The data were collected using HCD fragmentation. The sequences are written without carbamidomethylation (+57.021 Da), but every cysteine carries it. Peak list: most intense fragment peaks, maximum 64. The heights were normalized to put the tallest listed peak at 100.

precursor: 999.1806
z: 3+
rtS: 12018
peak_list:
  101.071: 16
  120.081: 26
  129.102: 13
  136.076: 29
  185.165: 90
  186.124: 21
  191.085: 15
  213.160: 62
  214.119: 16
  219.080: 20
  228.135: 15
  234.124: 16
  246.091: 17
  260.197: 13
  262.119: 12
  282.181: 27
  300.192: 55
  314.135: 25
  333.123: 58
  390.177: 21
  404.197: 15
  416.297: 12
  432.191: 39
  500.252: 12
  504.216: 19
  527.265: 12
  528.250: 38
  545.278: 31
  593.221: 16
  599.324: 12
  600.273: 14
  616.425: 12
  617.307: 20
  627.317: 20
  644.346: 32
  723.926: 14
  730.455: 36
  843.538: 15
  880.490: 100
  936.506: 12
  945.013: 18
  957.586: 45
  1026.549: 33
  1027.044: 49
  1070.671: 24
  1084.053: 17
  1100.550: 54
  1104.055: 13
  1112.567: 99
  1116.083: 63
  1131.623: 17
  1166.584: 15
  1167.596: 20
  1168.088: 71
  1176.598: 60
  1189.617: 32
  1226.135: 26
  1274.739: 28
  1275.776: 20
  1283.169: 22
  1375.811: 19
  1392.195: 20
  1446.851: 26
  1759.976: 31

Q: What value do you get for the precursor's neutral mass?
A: Taking the proton mass 1.00728 off the m/z and then multiplying by 3 gives 2994.520 Da.

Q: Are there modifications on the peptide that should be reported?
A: No reportable modification.

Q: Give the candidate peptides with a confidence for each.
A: LVSMNVQGDYEPTDATGFININSLRLK
Posterior probability: 99%

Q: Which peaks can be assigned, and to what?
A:
260.197 → y2
416.297 → y3
730.455 → y6
843.538 → y7
957.586 → y8
1070.671 → y9
1375.811 → y12
1446.851 → y13
723.926 → y13++
1759.976 → y16
880.490 → y16++
945.013 → y17++
1026.549 → y18++
1084.053 → y19++
1112.567 → y20++
1176.598 → y21++
1226.135 → y22++
1283.169 → y23++
1392.195 → y25++
213.160 → b2
300.192 → b3
545.278 → b5
644.346 → b6
129.102 → y1-H2O
936.506 → y17-NH3++
1104.055 → y20-NH3++
1167.596 → y21-H2O++
1168.088 → y21-NH3++
282.181 → b3-H2O
527.265 → b5-H2O
528.250 → b5-NH3
627.317 → b6-NH3
185.165 → a2
186.124 → internal-NV-CO
191.085 → internal-SM-CO
214.119 → internal-NV
219.080 → internal-SM
228.135 → internal-VQ
246.091 → internal-MN
314.135 → internal-PTD
333.123 → internal-SMN
432.191 → internal-VSMN
101.071 → Q immonium
120.081 → F immonium
136.076 → Y immonium
1027.044 → y18++ isotope

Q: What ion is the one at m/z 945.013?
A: The peak at m/z 945.013 is y17++: the last 17 residues (EPTDATGFININSLRLK), charge 2+.

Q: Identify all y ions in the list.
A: y2, y3, y6, y7, y8, y9, y12, y13, y16, y17, y18, y19, y20, y21, y22, y23 and y25.